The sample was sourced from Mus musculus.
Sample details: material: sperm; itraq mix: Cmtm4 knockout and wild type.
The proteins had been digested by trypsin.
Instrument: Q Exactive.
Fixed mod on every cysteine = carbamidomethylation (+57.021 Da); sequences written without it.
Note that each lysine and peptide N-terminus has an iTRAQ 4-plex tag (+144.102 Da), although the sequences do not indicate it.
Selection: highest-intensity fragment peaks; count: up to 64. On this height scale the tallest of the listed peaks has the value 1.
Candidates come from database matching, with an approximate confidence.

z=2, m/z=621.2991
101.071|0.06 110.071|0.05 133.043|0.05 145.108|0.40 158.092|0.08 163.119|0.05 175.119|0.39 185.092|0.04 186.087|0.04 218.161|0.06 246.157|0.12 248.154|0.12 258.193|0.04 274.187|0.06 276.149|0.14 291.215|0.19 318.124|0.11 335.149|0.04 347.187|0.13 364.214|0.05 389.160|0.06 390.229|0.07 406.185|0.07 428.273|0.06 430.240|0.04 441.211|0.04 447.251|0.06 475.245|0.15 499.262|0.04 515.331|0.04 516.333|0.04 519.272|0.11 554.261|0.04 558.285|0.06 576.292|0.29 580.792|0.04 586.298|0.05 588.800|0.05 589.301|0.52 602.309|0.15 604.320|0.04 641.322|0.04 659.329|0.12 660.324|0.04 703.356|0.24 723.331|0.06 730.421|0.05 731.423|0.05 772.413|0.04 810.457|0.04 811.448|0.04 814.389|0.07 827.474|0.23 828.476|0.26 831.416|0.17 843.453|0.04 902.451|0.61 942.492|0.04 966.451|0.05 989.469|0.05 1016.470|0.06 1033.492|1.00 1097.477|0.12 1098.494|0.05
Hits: {"MAQTM(+15.99)LACR": "99%"}
Modified residues: oxidation on M5 | Formula: C46[13C]3H88N15[15N]O15S3 | Share of listed intensity explained: 56% | Bonds covered: 8 of 8 | Organism: Mus musculus | Observed mass: 1240.584 Da
Marked peaks: imm Q 101.071; imm C(cam) 133.043; tag ion 145.108; y1-NH3 158.092; y1 175.119; a1 248.154; b1 276.149; y2-NH3 318.124; y2 335.149; b2 347.187; y3-NH3 389.160; y3 406.185; a3 447.251; b3 475.245; y4 519.272; b4-H2O 558.285; b4 576.292; p-CH4SO++ 589.301; y5-CH4SO 602.309; b5-CH4SO 659.329; y6-CH4SO 703.356; b5 723.331; b6-CH4SO 772.413; y7-CH4SO 831.416; b7-CH4SO 843.453; y8-CH4SO 902.451; y8 966.451